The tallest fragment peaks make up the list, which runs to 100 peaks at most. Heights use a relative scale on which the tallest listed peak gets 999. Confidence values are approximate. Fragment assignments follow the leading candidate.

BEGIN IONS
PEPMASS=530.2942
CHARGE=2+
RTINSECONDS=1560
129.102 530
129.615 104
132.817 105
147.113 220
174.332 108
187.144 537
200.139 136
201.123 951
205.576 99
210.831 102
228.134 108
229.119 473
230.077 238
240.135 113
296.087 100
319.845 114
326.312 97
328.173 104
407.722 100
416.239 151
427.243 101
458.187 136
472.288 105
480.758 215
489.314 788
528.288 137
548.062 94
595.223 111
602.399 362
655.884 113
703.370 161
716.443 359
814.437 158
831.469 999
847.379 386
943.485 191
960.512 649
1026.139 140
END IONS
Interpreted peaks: 147.113 (y1 +K), 489.314 (y4 +SVR), 602.399 (y5 +I), 716.443 (y6 +N), 831.469 (y7 +D), 416.239 (y7 2+), 960.512 (y8 +E), 480.758 (y8 2+), 229.119 (b2 +VE), 458.187 (b4 +DN), 129.102 (y1-H2O), 472.288 (y4-NH3), 814.437 (y7-NH3), 407.722 (y7-NH3 2+), 943.485 (y8-NH3), 201.123 (a2), 200.139 (NI-CO internal), 228.134 (NI internal), 230.077 (DN internal)
Possible identities:
* VEDNISVRK, probability 99%
Modifications: none; Chemical formula: C44H78N14O16; Precursor mass error: +1.7 ppm; Measured neutral mass: 1058.574 Da

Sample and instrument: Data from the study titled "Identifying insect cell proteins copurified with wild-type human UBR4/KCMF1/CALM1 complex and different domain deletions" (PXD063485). Organism(s): Trichoplusia ni. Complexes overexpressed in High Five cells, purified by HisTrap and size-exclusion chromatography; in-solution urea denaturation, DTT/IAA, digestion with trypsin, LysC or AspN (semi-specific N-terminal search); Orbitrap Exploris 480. Recorded for this sample: strain: High Five cells; material: purified recombinant human UBR4/KCMF1/CALM1 complex with copurified insect proteins; extract: HisTrap affinity and size-exclusion purification. Proteins were cut into peptides with trypsin. Acquired on Orbitrap Exploris 480 with HCD.